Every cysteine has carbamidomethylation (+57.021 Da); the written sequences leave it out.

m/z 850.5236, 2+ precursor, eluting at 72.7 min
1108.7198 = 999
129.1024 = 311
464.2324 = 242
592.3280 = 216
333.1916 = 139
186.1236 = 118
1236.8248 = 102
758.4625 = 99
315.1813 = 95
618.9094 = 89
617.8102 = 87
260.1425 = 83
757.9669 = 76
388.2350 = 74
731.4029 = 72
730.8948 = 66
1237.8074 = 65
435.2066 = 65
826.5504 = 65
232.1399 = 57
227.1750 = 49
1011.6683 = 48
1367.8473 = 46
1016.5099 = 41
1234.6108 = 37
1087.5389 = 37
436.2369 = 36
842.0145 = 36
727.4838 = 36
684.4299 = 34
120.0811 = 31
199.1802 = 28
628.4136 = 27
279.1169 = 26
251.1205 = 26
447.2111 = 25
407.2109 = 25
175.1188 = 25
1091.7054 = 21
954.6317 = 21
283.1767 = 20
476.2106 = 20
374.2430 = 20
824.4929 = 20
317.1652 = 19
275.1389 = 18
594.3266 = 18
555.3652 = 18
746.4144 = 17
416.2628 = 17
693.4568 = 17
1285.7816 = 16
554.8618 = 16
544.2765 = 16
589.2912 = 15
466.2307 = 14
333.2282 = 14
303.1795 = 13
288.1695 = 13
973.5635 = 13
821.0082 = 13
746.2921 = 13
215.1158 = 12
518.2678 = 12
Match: GKFMKPGKVVLVLAGR
Confidence: secure, 99%
Modified residues: none | Elemental formula: C79H138N22O17S | Monoisotopic mass: 1699.0331 Da | Mass error: -0.3 ppm | Backbone bonds with an ion: 12 of 15 | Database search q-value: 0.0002 | Protein: Large ribosomal subunit protein eL27 (RPL27, P61353) | Order not fixed by the main ion series: G1-K2, G7-K8, L11-V12
Annotation: 120.0811 (imm F) | 175.1188 (y1) | 186.1236 (b2) | 215.1158 (y2-17) | 232.1399 (y2) | 251.1205 (internal FM-28) | 260.1425 (internal MK) | 279.1169 (internal FM) | 283.1767 (internal KPG) | 303.1795 (y3) | 315.1813 (b3-18) | 333.1916 (b3) | 407.2109 (internal KFM) | 416.2628 (y4) | 436.2369 (a4) | 447.2111 (b4-17) | 464.2324 (b4) | 554.8618 (y11^2+) | 555.3652 (y11^2+ isotope) | 592.3280 (b5) | 618.9094 (y12^2+) | 628.4136 (y6) | 684.4299 (y13^2+) | 727.4838 (y7) | 757.9669 (y14^2+) | 758.4625 (y14^2+ isotope) | 826.5504 (y8) | 842.0145 (precursor-17^2+) | 973.5635 (b9) | 1011.6683 (y10) | 1091.7054 (y11-17) | 1108.7198 (y11) | 1236.8248 (y12) | 1367.8473 (y13)

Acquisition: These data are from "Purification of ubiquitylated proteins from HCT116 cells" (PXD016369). The biological material was derived from Homo sapiens. Experimental condition: strain: HCT116; material: cells; health: colon carcinoma; treatment: untreated; dose: 0 M; time: 0 min; extract: di-Gly peptide enrichment of TUBE-captured ubiquitylated proteins. Proteins were subjected to digestion with trypsin. Source instrument: Q Exactive.